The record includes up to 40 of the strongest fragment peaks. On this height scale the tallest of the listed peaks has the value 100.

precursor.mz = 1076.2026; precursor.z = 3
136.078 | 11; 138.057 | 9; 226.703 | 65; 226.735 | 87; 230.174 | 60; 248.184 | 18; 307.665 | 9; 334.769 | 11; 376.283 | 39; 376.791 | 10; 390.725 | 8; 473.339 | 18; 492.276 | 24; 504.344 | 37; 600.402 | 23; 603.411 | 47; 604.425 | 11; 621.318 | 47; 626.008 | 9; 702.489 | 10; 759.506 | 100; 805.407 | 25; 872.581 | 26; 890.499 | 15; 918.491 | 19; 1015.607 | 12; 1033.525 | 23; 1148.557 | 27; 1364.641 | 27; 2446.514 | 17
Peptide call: [+229.1629]-FDEPSIDDSEM[+15.9949]QNDDSGNLIGVVQK[+229.1629] (near certain)
Precursor mass error: +14.6 ppm
Matched intensity: 64%
Protein: Protein VACUOLELESS1 (AXX17_At2g34860, A0A178VQK7)
Protein positions: 221-245
Protein's organism: Arabidopsis thaliana
Measured neutral mass: 3225.586 Da
Stretches of unproven order: F1-D2, P4-S5, S9-E10, M11-L19
Peak annotations: 230.17 cleaved tag, 376.28 y1+, 492.28 b2+, 504.34 y2+, 603.41 y3+, 604.43 y3+ iso1, 621.32 b3+, 702.49 y4+, 759.51 y5+, 805.41 b5+, 872.58 y6+, 890.50 a6+, 918.49 b6+, 1033.53 b7+, 1148.56 b8+, 1364.64 b10+

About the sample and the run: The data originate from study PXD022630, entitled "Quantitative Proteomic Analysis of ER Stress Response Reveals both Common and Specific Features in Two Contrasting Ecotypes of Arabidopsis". The analysed material came from Arabidopsis thaliana. Peptides were produced with trypsin as the protease. Tandem mass spectra were obtained on Q Exactive by means of HCD fragmentation.